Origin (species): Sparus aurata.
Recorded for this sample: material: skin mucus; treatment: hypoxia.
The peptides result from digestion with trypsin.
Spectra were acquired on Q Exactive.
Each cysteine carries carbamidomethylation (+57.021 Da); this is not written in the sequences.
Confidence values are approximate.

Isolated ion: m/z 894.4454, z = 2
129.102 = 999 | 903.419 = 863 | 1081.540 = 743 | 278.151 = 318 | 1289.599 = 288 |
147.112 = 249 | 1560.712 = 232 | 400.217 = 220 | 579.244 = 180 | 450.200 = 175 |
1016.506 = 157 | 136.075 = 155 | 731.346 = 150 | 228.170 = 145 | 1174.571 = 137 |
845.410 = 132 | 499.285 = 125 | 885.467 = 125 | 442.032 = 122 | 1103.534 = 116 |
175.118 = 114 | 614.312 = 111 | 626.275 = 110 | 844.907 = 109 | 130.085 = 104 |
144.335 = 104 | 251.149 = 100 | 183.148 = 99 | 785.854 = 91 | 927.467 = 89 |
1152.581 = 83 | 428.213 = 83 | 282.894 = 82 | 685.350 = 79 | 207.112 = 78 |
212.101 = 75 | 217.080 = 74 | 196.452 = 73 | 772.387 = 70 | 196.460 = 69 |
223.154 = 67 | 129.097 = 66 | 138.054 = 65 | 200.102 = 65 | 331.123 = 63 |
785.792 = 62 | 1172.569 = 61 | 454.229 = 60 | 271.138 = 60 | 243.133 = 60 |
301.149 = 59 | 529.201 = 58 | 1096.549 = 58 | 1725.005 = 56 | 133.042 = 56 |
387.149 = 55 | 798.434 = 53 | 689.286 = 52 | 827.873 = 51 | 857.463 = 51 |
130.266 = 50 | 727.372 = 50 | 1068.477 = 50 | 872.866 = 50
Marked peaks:
- y1 +K, 147.11
- y2 +M, 278.15
- y4 +GD, 450.20
- y5 +E, 579.24
- y8 +PNI, 903.42
- y9 +L, 1016.51
- y10 +S, 1103.53
- y11 +A, 1174.57
- y12 +D, 1289.60
- y15 +GDV, 1560.71
- y16++ +K, 844.91
- b2 +VK, 228.17
- b4 +GD, 400.22
- b5 +V, 499.29
- b6 +D, 614.31
- b7 +A, 685.35
- b8 +S, 772.39
- b9 +L, 885.47
- b11 +PN, 1096.55
- y1-H2O, 129.10
- y1-NH3, 130.09
- a9, 857.46
- internal-PN, 212.10
- internal-IE, 243.13
- internal-KGD, 301.15
- internal-GDVD, 387.15
- internal-PNIE, 454.23
- internal-PNIEGD, 626.28
- y16++ iso1, 845.41
Plausible peptides:
1) VKGDVDASLPNIEGDMK	99%
Modified residues: none
Molecular formula: C75H126N20O28S
Precursor mass error: -0.5 ppm
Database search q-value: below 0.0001
Species: Sparus aurata
Neutral mass: 1786.876 Da
Order not fixed by the main ion series: G3-D4, P10-N11, G14-D15